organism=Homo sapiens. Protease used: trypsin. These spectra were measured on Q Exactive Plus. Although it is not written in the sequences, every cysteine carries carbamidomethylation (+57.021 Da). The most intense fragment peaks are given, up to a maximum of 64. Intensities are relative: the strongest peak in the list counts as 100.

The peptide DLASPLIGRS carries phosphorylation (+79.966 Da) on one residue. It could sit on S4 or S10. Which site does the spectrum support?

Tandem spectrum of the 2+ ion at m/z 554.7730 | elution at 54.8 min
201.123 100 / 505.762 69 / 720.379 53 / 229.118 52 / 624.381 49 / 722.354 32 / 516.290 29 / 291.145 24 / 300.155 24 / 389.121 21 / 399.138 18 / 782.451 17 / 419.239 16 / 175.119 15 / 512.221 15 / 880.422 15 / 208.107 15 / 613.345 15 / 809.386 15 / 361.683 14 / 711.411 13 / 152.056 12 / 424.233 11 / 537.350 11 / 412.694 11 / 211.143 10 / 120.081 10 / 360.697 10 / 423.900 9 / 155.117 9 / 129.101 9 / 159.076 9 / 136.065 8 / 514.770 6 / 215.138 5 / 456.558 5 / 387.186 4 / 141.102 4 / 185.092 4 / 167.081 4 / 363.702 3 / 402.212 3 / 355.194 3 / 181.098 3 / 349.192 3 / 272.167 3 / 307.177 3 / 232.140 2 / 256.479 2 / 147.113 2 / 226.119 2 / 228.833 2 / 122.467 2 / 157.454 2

Answer: S10 (DLASPLIGRS(ph)). Ion(s) y3 at 399.138, y4 at 512.221 and y6 at 722.354: match for S10, no match for S4.

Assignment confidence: almost certain
Ion assignments:
- y3, 399.138
- y4, 512.221
- y6, 722.354
- y6(2+), 361.683
- y7, 809.386
- y8, 880.422
- b2, 229.118
- b3, 300.155
- b4, 387.186
- y6-H3PO4, 624.381
- y7-H3PO4, 711.411
- y8-H3PO4, 782.451
- a2, 201.123
- AS internal, 159.076
- SP-H2O internal, 167.081
- SP internal, 185.092
- PL internal, 211.143
- PLIGR internal, 537.350